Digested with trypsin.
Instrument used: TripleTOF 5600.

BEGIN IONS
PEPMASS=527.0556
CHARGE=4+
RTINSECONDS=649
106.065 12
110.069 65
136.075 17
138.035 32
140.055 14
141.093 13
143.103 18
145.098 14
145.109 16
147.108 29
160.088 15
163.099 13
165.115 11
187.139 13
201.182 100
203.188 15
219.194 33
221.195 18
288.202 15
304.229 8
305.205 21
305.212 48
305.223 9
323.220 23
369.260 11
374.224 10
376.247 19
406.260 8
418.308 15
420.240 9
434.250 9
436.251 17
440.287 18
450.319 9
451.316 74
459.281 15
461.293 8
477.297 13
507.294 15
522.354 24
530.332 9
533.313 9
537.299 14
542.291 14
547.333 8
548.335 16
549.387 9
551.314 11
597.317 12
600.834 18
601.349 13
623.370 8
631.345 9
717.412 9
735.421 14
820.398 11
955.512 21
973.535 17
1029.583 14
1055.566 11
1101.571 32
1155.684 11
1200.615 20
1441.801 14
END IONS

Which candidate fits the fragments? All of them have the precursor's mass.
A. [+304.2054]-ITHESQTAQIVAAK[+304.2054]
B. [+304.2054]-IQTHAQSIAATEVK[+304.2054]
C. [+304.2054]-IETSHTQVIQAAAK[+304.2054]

(C)

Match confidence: firm
Ions assigned:
110.069 → immonium H
305.212 → cleaved tag
451.316 → y1
522.354 → y2
542.291 → b7-H2O^2
547.333 → b2
600.834 → b8^2
717.412 → b4-H2O
735.421 → b4
955.512 → b6-H2O
973.535 → b6
1101.571 → b7
1441.801 → b10